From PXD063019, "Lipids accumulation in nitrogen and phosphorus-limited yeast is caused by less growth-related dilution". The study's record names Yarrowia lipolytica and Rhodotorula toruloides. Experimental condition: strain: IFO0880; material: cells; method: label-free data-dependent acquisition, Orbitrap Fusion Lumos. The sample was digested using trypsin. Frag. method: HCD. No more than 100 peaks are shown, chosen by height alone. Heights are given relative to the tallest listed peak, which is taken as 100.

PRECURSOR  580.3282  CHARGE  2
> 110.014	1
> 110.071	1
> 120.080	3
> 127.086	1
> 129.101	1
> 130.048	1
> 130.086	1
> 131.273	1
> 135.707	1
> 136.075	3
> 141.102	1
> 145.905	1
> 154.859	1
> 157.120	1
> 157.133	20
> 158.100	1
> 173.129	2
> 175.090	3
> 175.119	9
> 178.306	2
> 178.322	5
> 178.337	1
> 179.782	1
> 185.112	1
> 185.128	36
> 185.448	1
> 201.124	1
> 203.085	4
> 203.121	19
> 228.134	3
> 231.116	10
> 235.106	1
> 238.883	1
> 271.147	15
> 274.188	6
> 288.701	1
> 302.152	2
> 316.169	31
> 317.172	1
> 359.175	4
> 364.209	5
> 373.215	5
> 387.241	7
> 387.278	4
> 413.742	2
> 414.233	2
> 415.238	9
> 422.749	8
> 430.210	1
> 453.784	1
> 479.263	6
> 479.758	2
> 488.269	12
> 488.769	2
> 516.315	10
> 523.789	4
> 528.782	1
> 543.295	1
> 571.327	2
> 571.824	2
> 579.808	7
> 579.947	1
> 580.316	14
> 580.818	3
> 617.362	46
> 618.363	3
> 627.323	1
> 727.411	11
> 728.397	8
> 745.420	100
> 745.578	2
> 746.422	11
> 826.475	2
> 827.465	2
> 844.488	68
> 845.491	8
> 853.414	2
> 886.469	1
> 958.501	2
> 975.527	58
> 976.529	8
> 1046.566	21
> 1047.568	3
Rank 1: LAMVQTEIVR (prob. 0.99)
PTMs: none; Calculated monoisotopic mass: 1158.6431 Da; Mass error: -1.1 ppm; Bonds covered: 8 of 9; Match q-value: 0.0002
Identified fragments:
a2	157.13
AM-CO internal	175.09
y1	175.12
b2	185.13
AM internal	203.09
MV-CO internal	203.12
VQ internal	228.13
MV internal	231.12
y2	274.19
AMV internal	302.15
b3	316.17
b3 isotope	317.17
MVQ internal	359.18
y6-H2O++	364.21
y6++	373.22
a4	387.24
y7-H2O++	413.74
y7-NH3++	414.23
b4	415.24
y7++	422.75
AMVQ internal	430.21
y8-H2O++	479.26
y8-NH3++	479.76
y8++	488.27
y8++ isotope	488.77
y4	516.32
y9++	523.79
b5	543.30
parent-H2O++	571.33
parent-H2O++ isotope	571.82
y5	617.36
y5 isotope	618.36
b6-NH3	627.32
y6-H2O	727.41
y6-NH3	728.40
y6	745.42
y6 isotope	746.42
y7-H2O	826.48
y7-NH3	827.47
y7	844.49
y7 isotope	845.49
b8	886.47
y8-NH3	958.50
y8	975.53
y8 isotope	976.53
y9	1046.57
y9 isotope	1047.57